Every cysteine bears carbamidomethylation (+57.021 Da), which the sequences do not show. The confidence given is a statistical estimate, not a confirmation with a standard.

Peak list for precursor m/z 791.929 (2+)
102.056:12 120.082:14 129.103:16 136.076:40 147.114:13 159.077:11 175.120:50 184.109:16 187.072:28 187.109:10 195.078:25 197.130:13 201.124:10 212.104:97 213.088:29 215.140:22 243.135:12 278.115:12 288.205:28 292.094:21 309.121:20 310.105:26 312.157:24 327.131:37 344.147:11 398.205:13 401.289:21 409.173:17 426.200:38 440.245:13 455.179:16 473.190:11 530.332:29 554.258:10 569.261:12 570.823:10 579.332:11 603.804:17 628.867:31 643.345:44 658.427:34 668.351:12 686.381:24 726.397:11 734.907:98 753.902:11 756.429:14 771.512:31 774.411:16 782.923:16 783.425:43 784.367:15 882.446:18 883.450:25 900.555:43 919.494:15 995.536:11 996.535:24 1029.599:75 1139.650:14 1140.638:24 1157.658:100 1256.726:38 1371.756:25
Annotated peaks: immonium E at 102.056, y1 at 175.120, a2 at 184.109, b2-17 at 195.078, b2 at 212.104, int. PD at 213.088, int. EI-28 at 215.140, int. EI at 243.135, y2 at 288.205, b3-18 at 309.121, b3-17 at 310.105, int. PDV at 312.157, b3 at 327.131, a4 at 398.205, y3 at 401.289, b4-17 at 409.173, b4 at 426.200, y4 at 530.332, b5 at 554.258, int. PDVQE at 569.261, y9-17^2 at 570.823, y9^2 at 579.332, y10^2 at 628.867, y5 at 658.427, y11^2 at 686.381, y12-17^2 at 726.397, y12^2 at 734.907, y6 at 771.512, prec-18^2 at 782.923, y7 at 900.555, y8 at 1029.599, y9-18 at 1139.650, y9-17 at 1140.638, y9 at 1157.658, y10 at 1256.726, y11 at 1371.756
Putative peptide: NPDVQEEIKEILR
Chance of being right: 99%
Formula: C68H115N19O24; Calculated mass: 1581.8362 Da; Share of listed intensity explained: 69%; Bond coverage: 12 of 12; Source protein: Amino acid transporter heavy chain SLC3A1 (SLC3A1, Q07837); Residues: 289-301; Residues the ladder does not order: none

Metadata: Sample origin: Homo sapiens. Sample details: material: kidney tissue; method: LC-MS/MS, Q Exactive HF. The protein sample was treated with trypsin for digestion. Note that fragmentation was by HCD.